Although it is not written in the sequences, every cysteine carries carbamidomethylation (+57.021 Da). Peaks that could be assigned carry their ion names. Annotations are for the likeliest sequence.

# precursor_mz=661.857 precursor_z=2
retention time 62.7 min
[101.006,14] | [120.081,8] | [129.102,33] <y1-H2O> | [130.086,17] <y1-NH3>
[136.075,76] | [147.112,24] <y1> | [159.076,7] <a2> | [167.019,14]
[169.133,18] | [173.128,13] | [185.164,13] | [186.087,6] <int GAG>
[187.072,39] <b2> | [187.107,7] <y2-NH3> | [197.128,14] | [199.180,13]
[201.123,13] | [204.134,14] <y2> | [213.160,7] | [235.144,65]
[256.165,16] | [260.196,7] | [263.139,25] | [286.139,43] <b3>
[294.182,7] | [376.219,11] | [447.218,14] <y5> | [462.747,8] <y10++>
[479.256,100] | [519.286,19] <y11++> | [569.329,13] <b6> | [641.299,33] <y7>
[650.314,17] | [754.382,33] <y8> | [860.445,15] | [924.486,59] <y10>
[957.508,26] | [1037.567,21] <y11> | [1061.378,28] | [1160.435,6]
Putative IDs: {"GEVLGLLGHN(+0.98)GAGK": "likely", "GEVIGLLGHN(+0.98)GAGK": "unlikely"}

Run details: The sample was sourced from Homo sapiens. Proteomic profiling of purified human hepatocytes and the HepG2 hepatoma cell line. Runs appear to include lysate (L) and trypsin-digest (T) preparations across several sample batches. The sample: method: Q Exactive, LC-MS/MS. Proteolytic enzyme: trypsin. Fragmentation used: HCD.